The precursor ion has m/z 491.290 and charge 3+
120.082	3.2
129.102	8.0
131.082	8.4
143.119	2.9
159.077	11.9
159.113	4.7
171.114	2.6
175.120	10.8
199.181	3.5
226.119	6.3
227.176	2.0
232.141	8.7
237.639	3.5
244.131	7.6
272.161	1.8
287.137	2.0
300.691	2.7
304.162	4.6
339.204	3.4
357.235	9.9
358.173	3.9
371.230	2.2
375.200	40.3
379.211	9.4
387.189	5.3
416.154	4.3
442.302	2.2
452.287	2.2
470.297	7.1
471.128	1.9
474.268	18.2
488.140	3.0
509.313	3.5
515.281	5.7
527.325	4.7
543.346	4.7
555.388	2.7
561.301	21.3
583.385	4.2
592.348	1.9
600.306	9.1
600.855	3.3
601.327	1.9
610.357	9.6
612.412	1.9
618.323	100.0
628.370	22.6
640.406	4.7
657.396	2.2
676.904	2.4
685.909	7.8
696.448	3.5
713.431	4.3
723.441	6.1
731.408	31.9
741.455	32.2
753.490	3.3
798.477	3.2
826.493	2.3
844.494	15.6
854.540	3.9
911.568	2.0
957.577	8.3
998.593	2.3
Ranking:
1. TGLDKLLLGSVAER (confidence 99%)
Modified residues: none; Elemental formula: C64H114N18O21; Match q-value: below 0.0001; Protein: Universal stress protein (Usp) (MMP0585, Q6LZN9); Protein positions: 116-129; Observed mass: 1470.848 Da; Order not shown by the fragments: none
Assignments:
mz,ion
131.082,a2
143.119,int GL-CO
159.077,b2
171.114,int GL
175.120,y1
199.181,int LL-CO
227.176,int LL
237.639,y4++
244.131,int DK
272.161,b3
287.137,y2-NH3
304.162,y2
358.173,y3-NH3
371.230,b7++
375.200,y3
387.189,b4
470.297,int LDKL
474.268,y4
515.281,b5
543.346,y10++
561.301,y5
600.855,y11++
610.357,b6-H2O
618.323,y6
628.370,b6
657.396,y12++
676.904,y13-H2O++
685.909,y13++
723.441,b7-H2O
731.408,y7
741.455,b7
844.494,y8
854.540,b8
911.568,b9
957.577,y9
998.593,b10

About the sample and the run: Species in the dataset: Nitratidesulfovibrio vulgaris str. Hildenborough and Methanococcus maripaludis S2. Sample conditions: material: whole cells; medium: CCMA medium, anaerobic, 37 °C; time: stationary phase. Enzyme: trypsin. Setup: Orbitrap Exploris 480, HCD.